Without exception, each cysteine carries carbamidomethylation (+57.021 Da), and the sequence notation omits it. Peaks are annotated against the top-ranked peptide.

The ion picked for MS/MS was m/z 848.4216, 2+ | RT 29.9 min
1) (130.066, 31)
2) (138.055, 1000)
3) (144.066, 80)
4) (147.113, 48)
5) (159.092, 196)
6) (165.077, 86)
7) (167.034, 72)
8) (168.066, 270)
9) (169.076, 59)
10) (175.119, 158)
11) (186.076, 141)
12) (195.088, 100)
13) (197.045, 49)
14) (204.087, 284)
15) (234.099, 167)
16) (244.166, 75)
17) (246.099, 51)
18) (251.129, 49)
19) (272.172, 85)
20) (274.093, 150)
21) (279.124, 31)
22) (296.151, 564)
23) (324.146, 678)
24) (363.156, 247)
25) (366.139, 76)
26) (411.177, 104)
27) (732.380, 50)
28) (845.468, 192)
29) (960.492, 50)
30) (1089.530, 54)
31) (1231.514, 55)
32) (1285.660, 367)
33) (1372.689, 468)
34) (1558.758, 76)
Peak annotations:
y1: 175.119
y2: 272.172
y6: 732.380
y7: 845.468
y8: 960.492
y9: 1089.530
y11: 1285.660
y12: 1372.689
y13: 1558.758
b2: 324.146
b3: 411.177
a2: 296.151
imm W: 159.092
Peptide candidates:
1) HWSPVEDICTAKPR - 0.99
Modifications: only the fixed ones | Chemical formula: C74H114N22O22S | Calculated mass: 1694.8199 Da | Explained intensity: 49% | Neutral mass: 1694.829 Da

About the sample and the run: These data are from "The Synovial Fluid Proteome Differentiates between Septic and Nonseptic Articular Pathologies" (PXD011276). The origin of the sample is Equus caballus. Conditions of this sample: material: synovial fluid; health: healthy; collection: post mortem, abattoir; extract: ProteoMiner low-abundance protein enrichment, on-bead tryptic digest. Proteins were digested with trypsin. The experiment used Q Exactive as its mass spectrometer.